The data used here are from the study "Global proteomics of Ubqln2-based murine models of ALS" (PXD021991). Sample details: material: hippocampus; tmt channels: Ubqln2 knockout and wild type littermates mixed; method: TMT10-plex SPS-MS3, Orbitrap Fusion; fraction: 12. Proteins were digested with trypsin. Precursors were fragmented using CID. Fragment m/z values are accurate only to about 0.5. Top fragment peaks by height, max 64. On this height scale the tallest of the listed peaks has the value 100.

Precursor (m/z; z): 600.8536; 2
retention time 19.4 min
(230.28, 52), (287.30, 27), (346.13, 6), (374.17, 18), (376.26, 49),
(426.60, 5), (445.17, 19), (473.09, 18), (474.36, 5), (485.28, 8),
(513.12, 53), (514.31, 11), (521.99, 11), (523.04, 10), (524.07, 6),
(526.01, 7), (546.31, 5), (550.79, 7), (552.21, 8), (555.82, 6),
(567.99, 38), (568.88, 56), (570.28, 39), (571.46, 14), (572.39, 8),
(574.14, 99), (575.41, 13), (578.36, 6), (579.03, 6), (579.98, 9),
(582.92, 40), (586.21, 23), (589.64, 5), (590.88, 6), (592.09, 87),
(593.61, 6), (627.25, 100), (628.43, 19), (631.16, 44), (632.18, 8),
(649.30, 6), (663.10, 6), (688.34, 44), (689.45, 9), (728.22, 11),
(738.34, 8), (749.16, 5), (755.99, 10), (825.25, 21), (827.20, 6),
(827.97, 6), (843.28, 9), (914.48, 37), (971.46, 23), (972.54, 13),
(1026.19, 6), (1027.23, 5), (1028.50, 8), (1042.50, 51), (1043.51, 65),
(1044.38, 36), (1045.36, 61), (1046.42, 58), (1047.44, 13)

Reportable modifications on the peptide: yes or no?
Yes. Modification entry: a TMT 6/10/11-plex tag on the N-terminus and a TMT 6/10/11-plex tag on K8.

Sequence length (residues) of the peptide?
The peptide is 8 residues long.

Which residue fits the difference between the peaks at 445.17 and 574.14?
The distance between the peaks is 128.97, which fits the residue mass of glutamate (E), 129.04.

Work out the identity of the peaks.
y1 376.26
y2 473.09
y3 570.28
y4 627.25
y6 827.20
y7 914.48
b1 287.30
b2 374.17
b3 445.17
b4 574.14
b5 631.16
b6 728.22
b7 825.25
y3-H2O 552.21
y5-H2O 738.34
a2 346.13
parent-H2O++ 592.09
y3 isotope 571.46
y4 isotope 628.43
b5 isotope 632.18

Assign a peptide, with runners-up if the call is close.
{"[+229.1629]-GSAEGPPK[+229.1629]": "99%"}

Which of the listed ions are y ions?
y1, y2, y3, y4, y6 and y7.

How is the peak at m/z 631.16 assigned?
The peak at m/z 631.16 comes from b5, that is, the first 5 residues (GSAEG), charge 1+.

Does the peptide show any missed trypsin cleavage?
None.